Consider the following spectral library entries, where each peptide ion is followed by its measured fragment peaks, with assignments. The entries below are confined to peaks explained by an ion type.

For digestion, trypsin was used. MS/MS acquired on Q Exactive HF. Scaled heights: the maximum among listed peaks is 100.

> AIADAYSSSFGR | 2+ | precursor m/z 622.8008
120.081 69 imm. F
136.076 90 imm. Y
157.133 100 a2
158.093 20 y1-NH3
159.077 16 int. AD-CO
175.120 52 y1
185.129 47 b2
187.072 14 int. AD
256.166 17 b3
258.108 16 int. ADA
553.275 14 y5
640.305 38 y6
803.369 36 y7
874.397 40 y8
989.430 30 y9
1060.464 39 y10
Confidence: 99%

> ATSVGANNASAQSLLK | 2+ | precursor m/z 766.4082
129.066 11 int. GA
129.102 100 y1-H2O
130.086 21 y1-NH3
145.098 12 a2
147.113 19 y1
155.081 33 b2-H2O
159.113 36 int. SV-CO
169.098 13 int. SV-H2O
173.092 17 b2
173.129 15 int. SL-CO
183.114 14 int. SL-H2O
187.108 12 int. SV
201.124 18 int. SL
242.113 55 b3-H2O
244.130 11 int. SVG
260.196 17 y2
341.183 15 b4-H2O
460.311 22 y4
588.375 16 y5
659.409 14 y6
746.435 28 y7
817.480 20 y8
931.521 21 y9
1045.579 10 y10
1173.618 29 y12
Confidence: 99%

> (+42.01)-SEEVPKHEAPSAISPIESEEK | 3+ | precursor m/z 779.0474
129.102 30 y1-H2O
130.050 35 b1
131.081 17 int. SA-CO
147.113 14 y1
157.097 17 int. PS-CO
159.076 26 int. SA
167.081 16 int. PS-H2O
185.092 18 int. PS
226.155 27 int. PK
238.119 22 int. APS-H2O
241.082 100 b2-H2O
256.129 25 int. APS
258.144 15 y2-H2O
259.092 95 b2
276.155 16 y2
340.187 19 int. PIE
388.135 87 b3
427.219 24 int. SPIE
487.202 14 b4
492.231 43 y4
563.293 57 int. PKHEA
621.273 36 y5
734.356 14 y6
831.406 100 y7
918.442 75 y8
1031.520 21 y9
1049.486 21 b9
1189.595 16 y11
1286.646 20 y12
Confidence: 99%

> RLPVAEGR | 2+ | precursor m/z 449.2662
157.108 15 y1-H2O
158.092 20 y1-NH3
175.119 100 y1
232.140 37 y2
432.221 12 y4
628.341 31 y6
666.392 11 b6
741.421 16 y7
Confidence: 99%